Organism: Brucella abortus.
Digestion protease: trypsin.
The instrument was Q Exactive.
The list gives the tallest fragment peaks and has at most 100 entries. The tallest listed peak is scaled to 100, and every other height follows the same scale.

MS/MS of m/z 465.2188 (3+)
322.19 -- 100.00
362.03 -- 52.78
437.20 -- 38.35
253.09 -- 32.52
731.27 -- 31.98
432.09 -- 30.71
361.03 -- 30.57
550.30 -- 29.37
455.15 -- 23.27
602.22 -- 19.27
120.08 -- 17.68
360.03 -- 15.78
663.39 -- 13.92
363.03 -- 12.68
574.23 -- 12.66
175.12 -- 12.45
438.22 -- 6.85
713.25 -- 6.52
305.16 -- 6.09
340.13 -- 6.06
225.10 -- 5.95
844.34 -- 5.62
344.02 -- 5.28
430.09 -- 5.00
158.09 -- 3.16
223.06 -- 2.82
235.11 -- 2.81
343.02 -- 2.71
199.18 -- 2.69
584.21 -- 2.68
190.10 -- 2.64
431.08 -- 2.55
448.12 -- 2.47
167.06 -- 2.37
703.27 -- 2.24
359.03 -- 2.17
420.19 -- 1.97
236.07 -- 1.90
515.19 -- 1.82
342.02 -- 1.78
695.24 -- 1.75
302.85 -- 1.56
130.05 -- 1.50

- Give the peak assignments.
  120.08 [imm. F], 158.09 [y1-NH3], 175.12 [y1], 225.10 [a2], 253.09 [b2], 305.16 [y2-NH3], 322.19 [y2], 340.13 [b3], 420.19 [y3-NH3], 455.15 [b4], 550.30 [y4], 574.23 [a5], 584.21 [b5-H2O], 602.22 [b5], 663.39 [y5], 703.27 [a6], 713.25 [b6-H2O], 731.27 [b6], 844.34 [b7]

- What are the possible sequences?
  DHSDFELLDFR
Reliability: 99%

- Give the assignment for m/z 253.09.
  m/z 253.09 is assigned as b2, that is, the first 2 residues (DH), charge 1+.

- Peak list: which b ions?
  b2, b3, b4, b5, b6 and b7.

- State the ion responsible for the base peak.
  m/z 322.19 represents y2, namely the last 2 residues (FR), charge 1+.

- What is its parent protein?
  Cyclic beta 1-2 glucan synthetase (BruAb1_0108, Q57FR0), residues 323 to 333.